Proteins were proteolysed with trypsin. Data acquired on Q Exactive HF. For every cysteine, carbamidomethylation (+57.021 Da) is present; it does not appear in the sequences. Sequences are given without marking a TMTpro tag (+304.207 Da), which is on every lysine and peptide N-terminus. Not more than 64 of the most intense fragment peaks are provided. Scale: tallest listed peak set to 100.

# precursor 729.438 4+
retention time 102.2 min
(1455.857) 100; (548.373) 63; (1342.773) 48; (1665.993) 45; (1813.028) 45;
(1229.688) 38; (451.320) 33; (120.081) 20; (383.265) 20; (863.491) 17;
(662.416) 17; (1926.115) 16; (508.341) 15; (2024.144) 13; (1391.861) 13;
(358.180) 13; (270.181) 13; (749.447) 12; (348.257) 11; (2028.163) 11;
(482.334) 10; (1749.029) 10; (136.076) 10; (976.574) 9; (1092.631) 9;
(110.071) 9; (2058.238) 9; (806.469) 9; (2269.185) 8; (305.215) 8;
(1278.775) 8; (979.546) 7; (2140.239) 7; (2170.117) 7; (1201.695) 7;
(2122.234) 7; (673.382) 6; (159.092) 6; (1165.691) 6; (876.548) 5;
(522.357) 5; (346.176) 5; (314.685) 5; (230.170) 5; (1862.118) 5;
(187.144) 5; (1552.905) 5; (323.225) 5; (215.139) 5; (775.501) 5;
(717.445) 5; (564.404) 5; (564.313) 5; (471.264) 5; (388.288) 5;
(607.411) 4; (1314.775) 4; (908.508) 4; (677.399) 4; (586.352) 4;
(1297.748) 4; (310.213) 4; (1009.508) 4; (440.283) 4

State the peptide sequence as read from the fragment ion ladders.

The precursor at m/z 729.438 with charge 4+ has a neutral mass of 2913.723 Da.

y ions: C-terminus first, starting mass water plus a proton (19.018):
y1 451.320: +432.302 = K(+304.21)
y2 548.373: +97.053 = P
y3 662.416: +114.043 = N
y4 775.501: +113.085 = L/I
y5 876.548: +101.047 = T
The whole peptide (MH+) lies 2038.18 above the last y ion, matching unidentified residues

b ladder, starting at 1.007 for a proton, read from the N-terminus:
b(n) 908.508: +907.501 = unidentified residues
b(n) 979.546: +71.038 = A
b(n) 1092.631: +113.085 = L/I
b(n) 1229.688: +137.057 = H
b(n) 1342.773: +113.085 = L/I
b(n) 1455.857: +113.084 = L/I
b(n) 1552.905: +97.048 = P
b(n) 1665.993: +113.088 = L/I
b(n) 1813.028: +147.035 = M(+15.99)
b(n) 1926.115: +113.087 = L/I
b(n) 2140.239: +214.124 = possibly L/I + T

The complement of y 876.548 lies 113.07 from b 1926.115: L/I

What the steps support is (907.501 Da)ALHLLPLM[Oxidation]LLTLNPK; they leave the rest open. Any L could be I.

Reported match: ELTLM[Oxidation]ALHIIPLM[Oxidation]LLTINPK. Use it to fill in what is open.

907.501 = [TMTpro]-ELTLM[Oxidation] (calculated 907.501)
Whole peptide: calculated 2913.730 Da, measured 2913.723.

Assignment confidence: 99%
Annotation:
  110.07 imm. H
  187.14 int. LT-28
  215.14 int. LT
  305.22 whole tag
  358.18 int. PLM[Oxidation]
  451.32 y1
  471.26 int. IPLM[Oxidation]
  548.37 y2
  662.42 y3
  775.50 y4
  876.55 y5
  908.51 b5
  979.55 b6
  1092.63 b7
  1165.69 b8-64
  1201.70 a8
  1229.69 b8
  1278.78 b9-64
  1314.78 a9
  1342.77 b9
  1391.86 b10-64
  1455.86 b10
  1552.91 b11
  1665.99 b12
  1749.03 b13-64
  1813.03 b13
  1862.12 b14-64
  1926.12 b14
  2122.23 b16-18
  2140.24 b16